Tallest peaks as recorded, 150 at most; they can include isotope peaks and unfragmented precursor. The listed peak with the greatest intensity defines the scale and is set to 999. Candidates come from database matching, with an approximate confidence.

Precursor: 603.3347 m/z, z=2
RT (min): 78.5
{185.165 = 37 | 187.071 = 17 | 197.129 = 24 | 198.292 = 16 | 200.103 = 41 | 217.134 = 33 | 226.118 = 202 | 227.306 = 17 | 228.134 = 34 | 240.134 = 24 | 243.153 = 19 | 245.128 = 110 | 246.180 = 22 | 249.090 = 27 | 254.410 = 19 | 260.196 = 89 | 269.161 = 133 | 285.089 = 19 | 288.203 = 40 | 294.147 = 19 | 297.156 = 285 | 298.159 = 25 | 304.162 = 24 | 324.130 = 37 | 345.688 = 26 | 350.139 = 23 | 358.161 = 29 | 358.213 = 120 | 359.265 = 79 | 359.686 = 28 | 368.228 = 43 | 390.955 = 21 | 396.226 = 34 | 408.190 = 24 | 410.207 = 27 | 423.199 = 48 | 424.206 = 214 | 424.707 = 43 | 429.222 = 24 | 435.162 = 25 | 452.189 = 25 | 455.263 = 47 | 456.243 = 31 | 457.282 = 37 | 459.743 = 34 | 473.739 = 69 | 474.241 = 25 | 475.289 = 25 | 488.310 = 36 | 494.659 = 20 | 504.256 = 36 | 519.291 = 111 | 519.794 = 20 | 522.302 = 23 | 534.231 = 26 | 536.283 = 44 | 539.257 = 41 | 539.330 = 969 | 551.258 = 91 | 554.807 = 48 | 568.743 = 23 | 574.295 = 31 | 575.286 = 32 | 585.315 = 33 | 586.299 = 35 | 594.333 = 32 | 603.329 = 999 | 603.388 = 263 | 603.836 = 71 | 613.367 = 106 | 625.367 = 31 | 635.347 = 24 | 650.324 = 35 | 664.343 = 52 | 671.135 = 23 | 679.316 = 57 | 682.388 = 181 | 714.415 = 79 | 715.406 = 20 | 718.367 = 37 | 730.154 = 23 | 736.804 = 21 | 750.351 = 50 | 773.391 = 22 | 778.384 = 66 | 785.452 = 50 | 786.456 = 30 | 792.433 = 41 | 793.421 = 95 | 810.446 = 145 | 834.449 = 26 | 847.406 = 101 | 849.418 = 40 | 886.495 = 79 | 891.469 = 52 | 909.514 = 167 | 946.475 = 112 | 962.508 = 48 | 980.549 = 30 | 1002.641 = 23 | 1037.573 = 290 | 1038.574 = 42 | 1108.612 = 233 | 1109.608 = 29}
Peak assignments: y2+ at 260.196, y3+ at 359.265, y4+ at 488.310, y5+ at 625.367, y6+ at 682.388, y7+ at 810.446, y8+ at 909.514, y8++ at 455.263, y9+ at 980.549, y10+ at 1037.573, y10++ at 519.291, y11+ at 1108.612, y11++ at 554.807, b3+ at 226.118, b4+ at 297.156, b5+ at 396.226, b8+ at 718.367, b8++ at 359.686, b9+ at 847.406, b9++ at 424.206, b10+ at 946.475, b10++ at 473.739, y7-H2O+ at 792.433, y7-NH3+ at 793.421, a4+ at 269.161, a5+ at 368.228, precursor-H2O++ at 594.333, int. AGA at 200.103, int. VQ at 228.134, int. GHE at 324.130, int. GHEV at 423.199, int. QGHE at 452.189, b4+ 13C at 298.159, b9++ 13C at 424.707, b10++ 13C at 474.241, y10++ 13C at 519.794, y10+ 13C at 1038.574, y11+ 13C at 1109.608
Sequence: PAGAVQGHEVIK
Confidence in the match: 99%
Mods: none; Chemical formula: C53H88N16O16; Precursor mass error: -1.3 ppm; Matched intensity: 42%; Cleavages seen: 10 of 11; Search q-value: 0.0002; Protein match: Vitamin B12-dependent ribonucleotide reductase (CT0578, Q8KEV4)

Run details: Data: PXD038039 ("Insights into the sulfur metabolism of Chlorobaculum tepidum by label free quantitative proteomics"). Sample organism: Chlorobaculum tepidum TLS. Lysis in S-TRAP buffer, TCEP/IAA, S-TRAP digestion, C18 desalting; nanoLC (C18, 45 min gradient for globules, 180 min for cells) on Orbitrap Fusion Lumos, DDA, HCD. Sample conditions: material: whole cell lysate; time: 40 hours post incubation. Proteins were subjected to digestion with trypsin. The fragments were produced by HCD.